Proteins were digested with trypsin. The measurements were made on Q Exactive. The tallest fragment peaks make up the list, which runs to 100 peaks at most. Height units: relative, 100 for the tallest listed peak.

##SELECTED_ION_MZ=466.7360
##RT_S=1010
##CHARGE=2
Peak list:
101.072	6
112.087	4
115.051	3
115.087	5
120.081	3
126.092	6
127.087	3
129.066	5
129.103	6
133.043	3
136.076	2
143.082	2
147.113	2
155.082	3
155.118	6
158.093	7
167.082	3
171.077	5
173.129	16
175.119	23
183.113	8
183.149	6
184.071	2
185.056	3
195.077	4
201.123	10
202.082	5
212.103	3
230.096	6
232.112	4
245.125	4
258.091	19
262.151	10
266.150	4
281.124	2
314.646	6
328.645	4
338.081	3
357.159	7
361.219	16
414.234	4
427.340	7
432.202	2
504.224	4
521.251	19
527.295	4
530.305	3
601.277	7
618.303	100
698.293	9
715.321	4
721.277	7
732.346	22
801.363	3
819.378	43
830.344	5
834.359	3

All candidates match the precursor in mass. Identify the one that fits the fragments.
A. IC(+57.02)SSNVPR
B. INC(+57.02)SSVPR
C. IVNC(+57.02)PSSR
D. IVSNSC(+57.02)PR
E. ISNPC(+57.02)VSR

E
A count of matched b and y ions gives 2 for A, 2 for B, 3 for C, 4 for D and 8 for E.

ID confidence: confident
Annotated peaks:
m/z 618.303: y5
m/z 819.378: y7
m/z 175.119: y1
m/z 732.346: y6
m/z 258.091: int. PC(+57.02)
m/z 521.251: y4
m/z 361.219: y3
m/z 173.129: a2
m/z 201.123: b2
m/z 262.151: y2
m/z 183.113: b2-H2O
m/z 601.277: y5-NH3
m/z 357.159: int. PC(+57.02)V
m/z 158.093: y1-NH3
m/z 230.096: int. PC(+57.02)-CO
m/z 202.082: int. SN
m/z 112.087: imm. R-NH3
m/z 245.125: y2-NH3
m/z 504.224: y4-NH3
m/z 715.321: y6-NH3
m/z 133.043: imm. C(cam)
m/z 801.363: y7-H2O
m/z 212.103: int. NP
m/z 184.071: int. SN-H2O